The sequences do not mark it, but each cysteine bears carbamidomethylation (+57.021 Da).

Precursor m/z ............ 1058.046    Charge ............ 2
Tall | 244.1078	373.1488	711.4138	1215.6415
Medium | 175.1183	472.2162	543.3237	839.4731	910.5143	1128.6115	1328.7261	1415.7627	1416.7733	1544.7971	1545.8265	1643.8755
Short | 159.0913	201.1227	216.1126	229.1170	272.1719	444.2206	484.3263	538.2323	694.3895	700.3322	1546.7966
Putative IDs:
- GWEVVESLSAFAQPAGPTIR 99%
Mods: none | Calculated monoisotopic mass: 2114.0797 Da | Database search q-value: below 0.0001 | From protein: Microcystinase C (SPO1209, Q5LU49) | Location: 57-76 | Measured neutral mass: 2114.077 Da | Stretches of unproven order: G1-W2, A10-F11, P14-A15, G16-I19
Interpreted peaks: 159.0913 [imm(W)], 175.1183 [y1], 201.1227 [int(SL)], 216.1126 [a2], 229.1170 [int(EV)], 244.1078 [b2], 373.1488 [b3], 444.2206 [a4], 472.2162 [b4], 543.3237 [y5], 694.3895 [y7-NH3], 700.3322 [b6], 711.4138 [y7], 839.4731 [y8], 910.5143 [y9], 1128.6115 [y11], 1215.6415 [y12], 1328.7261 [y13], 1415.7627 [y14], 1416.7733 [y14 M+1], 1544.7971 [y15], 1643.8755 [y16]

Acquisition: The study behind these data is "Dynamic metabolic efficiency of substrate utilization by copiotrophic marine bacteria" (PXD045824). Species listed for the study: Alteromonas macleodii and Ruegeria pomeroyi DSS-3. Sample details: strain: DSS-3; material: cells; medium: acetate. Digestion protease: trypsin. Mass spectrometer: Orbitrap Fusion.